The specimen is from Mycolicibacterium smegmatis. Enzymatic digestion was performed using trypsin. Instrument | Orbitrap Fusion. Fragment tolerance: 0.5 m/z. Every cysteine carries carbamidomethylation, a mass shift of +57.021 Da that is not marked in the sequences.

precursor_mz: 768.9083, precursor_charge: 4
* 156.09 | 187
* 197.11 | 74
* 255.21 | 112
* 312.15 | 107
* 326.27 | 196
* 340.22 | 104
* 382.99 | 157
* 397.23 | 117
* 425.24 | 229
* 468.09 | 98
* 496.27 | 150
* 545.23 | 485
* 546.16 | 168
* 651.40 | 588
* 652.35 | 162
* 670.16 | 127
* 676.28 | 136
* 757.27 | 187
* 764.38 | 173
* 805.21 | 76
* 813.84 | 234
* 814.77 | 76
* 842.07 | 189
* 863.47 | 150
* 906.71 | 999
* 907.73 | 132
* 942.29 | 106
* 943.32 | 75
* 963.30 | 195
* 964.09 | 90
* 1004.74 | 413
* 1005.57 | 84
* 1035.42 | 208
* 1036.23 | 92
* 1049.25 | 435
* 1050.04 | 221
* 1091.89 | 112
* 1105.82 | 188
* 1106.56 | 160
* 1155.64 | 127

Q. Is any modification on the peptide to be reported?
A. Modifications to report: none.

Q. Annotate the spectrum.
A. [(156.09, "y_1"), (255.21, "y_2"), (312.15, "y_3"), (425.24, "y_4"), (651.40, "y_6"), (326.27, "y_6^2"), (764.38, "y_7"), (382.99, "y_7^2"), (863.47, "y_8"), (545.23, "b_5"), (942.29, "b_9"), (757.27, "b_14^2"), (813.84, "b_15^2"), (842.07, "b_16^2"), (906.71, "b_17^2"), (963.30, "b_18^2"), (676.28, "b_19^3"), (1049.25, "b_20^2"), (1105.82, "b_21^2"), (1004.74, "b_19-H2O^2"), (546.16, "b_5 M+1"), (652.35, "y_6 M+1"), (943.32, "b_9 M+1")]

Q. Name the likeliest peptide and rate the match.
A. TRGDDPNADGFRPLIGELTALVLPELGVH (firm, 99%)

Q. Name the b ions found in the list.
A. b5, b9, b14, b15, b16, b17, b18, b19, b20 and b21.

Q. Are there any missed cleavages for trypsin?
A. Count: 1. Location: after R2.